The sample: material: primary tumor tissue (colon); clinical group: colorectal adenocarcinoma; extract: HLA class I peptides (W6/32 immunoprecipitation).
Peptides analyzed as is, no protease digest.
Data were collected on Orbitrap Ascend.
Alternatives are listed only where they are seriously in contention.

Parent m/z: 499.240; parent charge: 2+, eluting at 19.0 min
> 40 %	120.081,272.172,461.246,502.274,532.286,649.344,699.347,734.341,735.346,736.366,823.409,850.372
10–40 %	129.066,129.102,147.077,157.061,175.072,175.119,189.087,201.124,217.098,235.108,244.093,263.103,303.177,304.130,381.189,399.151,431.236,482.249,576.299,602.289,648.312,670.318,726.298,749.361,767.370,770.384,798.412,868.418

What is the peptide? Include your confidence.
SSSSFAQQR (prob. 99%)

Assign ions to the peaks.
y1 at 175.119, y2 at 303.177, y3 at 431.236, y4 at 502.274, y5 at 649.344, y6 at 736.366, y7 at 823.409, b2 at 175.072, b2-H2O at 157.061, b3-H2O at 244.093, a2 at 147.077, Imm-F at 120.081

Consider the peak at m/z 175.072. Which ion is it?
The ion b2 accounts for m/z 175.072: the first 2 residues (SS), charge 1+.

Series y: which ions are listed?
y1, y2, y3, y4, y5, y6 and y7.

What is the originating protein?
AT-rich interactive domain-containing protein 1A (ARID1A, O14497), residues 262 to 270.

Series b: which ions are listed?
b2.